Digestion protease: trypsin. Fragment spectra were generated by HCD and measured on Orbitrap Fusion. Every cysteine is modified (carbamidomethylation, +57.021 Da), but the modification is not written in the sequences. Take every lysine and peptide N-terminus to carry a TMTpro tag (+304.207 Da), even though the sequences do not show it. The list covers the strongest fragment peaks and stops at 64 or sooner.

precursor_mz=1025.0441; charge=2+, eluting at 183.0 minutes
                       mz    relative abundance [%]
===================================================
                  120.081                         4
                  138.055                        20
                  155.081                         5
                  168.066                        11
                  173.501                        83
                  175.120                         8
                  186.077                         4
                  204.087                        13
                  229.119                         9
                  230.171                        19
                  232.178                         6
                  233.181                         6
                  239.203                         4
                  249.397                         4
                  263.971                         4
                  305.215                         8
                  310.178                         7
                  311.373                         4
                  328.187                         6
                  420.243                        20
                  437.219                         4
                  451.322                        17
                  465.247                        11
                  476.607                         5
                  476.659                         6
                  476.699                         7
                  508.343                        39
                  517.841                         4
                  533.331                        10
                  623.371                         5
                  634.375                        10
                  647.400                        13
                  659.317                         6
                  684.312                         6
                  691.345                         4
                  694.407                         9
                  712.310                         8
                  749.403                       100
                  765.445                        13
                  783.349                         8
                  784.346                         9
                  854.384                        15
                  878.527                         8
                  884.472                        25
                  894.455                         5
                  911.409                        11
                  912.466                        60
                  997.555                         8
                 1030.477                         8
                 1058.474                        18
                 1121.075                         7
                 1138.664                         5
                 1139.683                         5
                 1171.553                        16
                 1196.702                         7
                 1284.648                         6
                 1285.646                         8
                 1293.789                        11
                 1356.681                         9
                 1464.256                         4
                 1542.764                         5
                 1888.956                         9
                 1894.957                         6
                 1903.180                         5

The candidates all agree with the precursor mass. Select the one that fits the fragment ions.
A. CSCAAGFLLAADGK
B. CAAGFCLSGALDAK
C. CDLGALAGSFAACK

A (CSCAAGFLLAADGK). b and y ions with a match: 15 for A, 4 for B and 2 for C.

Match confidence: confident, 99%
Peak identities: imm(F) = 120.081 | cleaved tag = 305.215 | y1 = 451.322 | b1 = 465.247 | y2 = 508.343 | y3 = 623.371 | a3 = 684.312 | y4 = 694.407 | b3 = 712.310 | y12++ = 749.403 | y5 = 765.445 | b4 = 783.349 | b5 = 854.384 | y6 = 878.527 | b6 = 911.409 | a7 = 1030.477 | b7 = 1058.474 | b8 = 1171.553 | b9 = 1284.648 | b9 isotope = 1285.646